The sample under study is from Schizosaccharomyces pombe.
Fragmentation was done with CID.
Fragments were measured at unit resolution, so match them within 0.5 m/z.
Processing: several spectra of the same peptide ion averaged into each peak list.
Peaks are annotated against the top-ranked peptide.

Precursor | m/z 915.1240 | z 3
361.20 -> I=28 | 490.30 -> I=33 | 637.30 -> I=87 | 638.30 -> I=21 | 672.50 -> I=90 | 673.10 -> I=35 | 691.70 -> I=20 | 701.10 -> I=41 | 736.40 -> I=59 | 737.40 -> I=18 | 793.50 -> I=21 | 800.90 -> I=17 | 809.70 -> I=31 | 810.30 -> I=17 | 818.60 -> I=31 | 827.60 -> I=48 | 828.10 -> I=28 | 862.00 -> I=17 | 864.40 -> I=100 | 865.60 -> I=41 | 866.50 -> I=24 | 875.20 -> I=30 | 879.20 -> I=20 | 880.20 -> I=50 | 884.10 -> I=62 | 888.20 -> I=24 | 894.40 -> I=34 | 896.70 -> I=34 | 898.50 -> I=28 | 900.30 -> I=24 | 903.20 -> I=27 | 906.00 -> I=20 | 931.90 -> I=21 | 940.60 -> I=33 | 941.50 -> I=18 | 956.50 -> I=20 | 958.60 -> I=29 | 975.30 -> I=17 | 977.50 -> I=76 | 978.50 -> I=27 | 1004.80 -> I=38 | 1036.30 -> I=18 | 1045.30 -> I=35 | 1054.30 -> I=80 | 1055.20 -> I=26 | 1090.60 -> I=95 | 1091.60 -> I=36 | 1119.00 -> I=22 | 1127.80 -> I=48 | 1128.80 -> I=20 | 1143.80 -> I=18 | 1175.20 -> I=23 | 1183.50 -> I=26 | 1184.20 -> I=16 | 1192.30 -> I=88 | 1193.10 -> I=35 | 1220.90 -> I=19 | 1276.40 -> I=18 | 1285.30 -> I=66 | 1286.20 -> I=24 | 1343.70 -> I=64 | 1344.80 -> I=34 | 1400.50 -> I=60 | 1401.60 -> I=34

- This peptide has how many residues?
  24 residues long.

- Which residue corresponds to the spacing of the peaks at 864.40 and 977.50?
  The gap amounts to 113.10; the matching residue is leucine or isoleucine (L/I) at residue mass 113.08.

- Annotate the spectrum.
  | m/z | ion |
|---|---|
| 361.20 | y3 |
| 490.30 | y4 |
| 637.30 | y5 |
| 638.30 | y5 isotope |
| 672.50 | y12^2+ |
| 701.10 | b12^2+ |
| 736.40 | y6 |
| 737.40 | y6 isotope |
| 793.50 | b7 or y14^2+ |
| 827.60 | b15^2+ |
| 864.40 | y7 |
| 865.60 | y7 isotope |
| 884.10 | b16^2+ |
| 894.40 | y16^2+ |
| 940.60 | b17^2+ |
| 956.50 | b8 |
| 977.50 | y8 |
| 978.50 | y8 isotope |
| 1004.80 | b18^2+ |
| 1054.30 | b19^2+ |
| 1090.60 | y9 |
| 1091.60 | y9 isotope |
| 1127.80 | b20^2+ |
| 1143.80 | y20^2+ |
| 1192.30 | b21^2+ |
| 1220.90 | b22^2+ |
| 1285.30 | b23^2+ |
| 1343.70 | y12 |
| 1344.80 | y12 isotope |
| 1400.50 | b12 |
| 1401.60 | b12 isotope |

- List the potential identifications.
  KSEIFSTYSDNQPGVLIQVFEGER
Est. probability: 0.99
Lower-ranked matches: none found

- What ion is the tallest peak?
  The peak at m/z 864.40 is y7: the last 7 residues (QVFEGER), charge 1+.